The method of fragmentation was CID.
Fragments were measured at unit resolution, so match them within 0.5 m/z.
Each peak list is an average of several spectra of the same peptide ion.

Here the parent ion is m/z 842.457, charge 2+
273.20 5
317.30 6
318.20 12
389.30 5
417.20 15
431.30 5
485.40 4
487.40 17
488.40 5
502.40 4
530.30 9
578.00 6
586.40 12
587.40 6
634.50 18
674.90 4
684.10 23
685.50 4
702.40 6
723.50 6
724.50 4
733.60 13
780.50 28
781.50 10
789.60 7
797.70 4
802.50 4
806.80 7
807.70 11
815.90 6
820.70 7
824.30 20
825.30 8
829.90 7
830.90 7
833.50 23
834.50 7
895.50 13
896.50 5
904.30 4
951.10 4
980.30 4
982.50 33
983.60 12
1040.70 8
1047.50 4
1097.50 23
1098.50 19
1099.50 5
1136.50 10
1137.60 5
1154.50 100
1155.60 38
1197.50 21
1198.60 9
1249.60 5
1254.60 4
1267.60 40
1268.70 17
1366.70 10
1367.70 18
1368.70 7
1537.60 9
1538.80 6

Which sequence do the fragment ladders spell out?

A precursor at m/z 842.457 with charge 2+ means a neutral mass of 1682.899 Da.

The y-ion series, read from the C-terminus, with a start of 19.018 (water plus a proton):
y(n) 317.30: +298.28 = a gap, not read here
y(n) 487.40: +170.10 = maybe A + V, or G + L/I; order not shown
y(n) 586.40: +99.00 = V
y(n) 723.50: +137.10 = H
y(n) 780.50: +57.00 = G
y(n) 895.50: +115.00 = D
y(n) 982.50: +87.00 = S
y(n) 1097.50: +115.00 = D
y(n) 1154.50: +57.00 = G
y(n) 1267.60: +113.10 = L/I
y(n) 1366.70: +99.10 = V
From the final y ion to the whole peptide (MH+): 317.21 = maybe M + W; order not shown

Starting from a proton (1.007), the b series reads from the N-terminus:
b(n) 318.20: +317.19 = maybe M + W; order not shown
b(n) 417.20: +99.00 = V
b(n) 530.30: +113.10 = L/I
b(n) 702.40: +172.10 = maybe A + T, or D + G; order not shown
b(n) 904.30: +201.90 = maybe A + M, or C + V, or D + S, or T + T; order not shown
b(n) 1098.50: +194.20 = maybe G + H, or P + P; order not shown
b(n) 1197.50: +99.00 = V
b(n) 1254.60: +57.10 = G
b(n) 1367.70: +113.10 = L/I
(MH+ - H2O) less the final b ion: 298.20 = a gap, not read here

So far the sequence reads [317.19 Da]VLGDSDGHVGL[298.28 Da], with masses in place of the unread parts. Leu and Ile weigh the same, so both are written L.

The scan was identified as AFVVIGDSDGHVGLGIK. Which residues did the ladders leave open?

The gap of 317.19 is AFV, calculated 317.174.
The gap of 298.28 is GIK, calculated 298.200.
The peptide's calculated mass is 1682.899 Da.

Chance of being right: 99%
Interpreted peaks: 1154.50 [y12], 1267.60 [y13], 1155.60 [y12 isotope], 982.50 [y10], 780.50 [y8], 684.10 [y14++], 1097.50 [y11], 833.50 [parent-H2O++], 1197.50 [b12], 1098.50 [b11], 634.50 [y13++], 1367.70 [b14], 1268.70 [y13 isotope], 487.40 [y5], 417.20 [b4], 895.50 [y9], 733.60 [y15++], 318.20 [b3], 983.60 [y10 isotope], 586.40 [y6], 1136.50 [y12-H2O], 781.50 [y8 isotope], 1366.70 [y14], 1198.60 [b12 isotope], 530.30 [b5], 1368.70 [b14 isotope], 702.40 [b7], 723.50 [y7], 317.30 [y3], 578.00 [y12++], 389.30 [a4], 1099.50 [b11 isotope], 896.50 [y9 isotope], 488.40 [y5 isotope], 1249.60 [y13-H2O], 904.30 [b9], 502.40 [a5], 1254.60 [b13]